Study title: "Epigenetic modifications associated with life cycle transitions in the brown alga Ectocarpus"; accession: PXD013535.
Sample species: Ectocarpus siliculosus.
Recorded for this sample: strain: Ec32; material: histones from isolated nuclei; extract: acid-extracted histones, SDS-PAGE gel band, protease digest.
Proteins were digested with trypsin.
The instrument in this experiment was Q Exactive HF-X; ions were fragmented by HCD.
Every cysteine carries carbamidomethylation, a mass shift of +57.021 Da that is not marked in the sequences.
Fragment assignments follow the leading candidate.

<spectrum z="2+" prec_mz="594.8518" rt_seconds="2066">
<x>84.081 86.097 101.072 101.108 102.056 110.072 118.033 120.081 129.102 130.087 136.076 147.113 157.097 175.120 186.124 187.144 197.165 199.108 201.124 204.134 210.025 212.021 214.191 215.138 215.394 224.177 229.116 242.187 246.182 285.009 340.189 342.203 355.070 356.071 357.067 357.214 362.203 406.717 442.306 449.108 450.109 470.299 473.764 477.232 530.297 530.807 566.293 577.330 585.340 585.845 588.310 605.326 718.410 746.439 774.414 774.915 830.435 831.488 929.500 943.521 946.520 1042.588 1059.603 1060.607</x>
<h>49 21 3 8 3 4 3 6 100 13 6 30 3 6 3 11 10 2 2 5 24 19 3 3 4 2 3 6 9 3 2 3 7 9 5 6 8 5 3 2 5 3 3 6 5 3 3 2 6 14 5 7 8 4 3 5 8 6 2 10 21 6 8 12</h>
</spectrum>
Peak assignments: y(1) +K at 147.113; y(2) +V at 246.182; y(8) at 746.439; y(12) at 1060.607; y(12)²⁺ at 530.807; b(2) +KG at 186.124; b(6) at 530.297; b(10) at 830.435; b(11) +L at 943.521; b(12) +V at 1042.588; y(1)-H2O at 129.102; y(1)-NH3 at 130.087; b(10)-H2O²⁺ at 406.717; a(1) at 101.108; prec-H2O²⁺ at 585.845; Imm-K-NH3 at 84.081; Imm-L/I at 86.097
Suggested sequence: KGGSLSAASALVK
P(correct): 99%
Lower-ranked matches: -
Mass error: +1.4 ppm | Share of listed intensity explained: 53% | Bond coverage: 7 of 12 | Precursor neutral mass: 1187.689 Da